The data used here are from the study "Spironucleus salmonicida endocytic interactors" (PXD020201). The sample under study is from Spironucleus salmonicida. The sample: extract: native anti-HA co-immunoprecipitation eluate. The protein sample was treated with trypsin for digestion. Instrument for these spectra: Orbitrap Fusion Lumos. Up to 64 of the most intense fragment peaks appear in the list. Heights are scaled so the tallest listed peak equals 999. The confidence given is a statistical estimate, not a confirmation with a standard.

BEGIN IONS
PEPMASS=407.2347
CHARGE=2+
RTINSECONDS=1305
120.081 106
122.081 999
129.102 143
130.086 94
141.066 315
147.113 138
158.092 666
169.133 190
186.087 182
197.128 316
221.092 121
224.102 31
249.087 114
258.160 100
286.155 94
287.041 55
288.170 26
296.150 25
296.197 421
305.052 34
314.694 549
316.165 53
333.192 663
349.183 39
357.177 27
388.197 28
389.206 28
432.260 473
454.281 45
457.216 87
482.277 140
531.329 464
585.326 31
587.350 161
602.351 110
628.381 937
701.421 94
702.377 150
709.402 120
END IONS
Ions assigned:
147.11 → y1 +K
333.19 → y2 +W
432.26 → y3 +V
531.33 → y4 +V
628.38 → y5 +P
314.69 → y5²⁺
186.09 → b2 +NA
129.10 → y1-H2O
130.09 → y1-NH3
316.17 → y2-NH3
158.09 → a2
169.13 → internal-PV-CO
197.13 → internal-PV
258.16 → internal-VW-CO
286.16 → internal-VW
296.20 → internal-PVV
482.28 → internal-PVVW
Plausible peptides:
1. NAPVVWK - very high
Mods: none | Molecular formula: C39H60N10O9 | Error: +0.5 ppm | Bond coverage: 5 of 6 | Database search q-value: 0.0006 | Taxon: Spironucleus salmonicida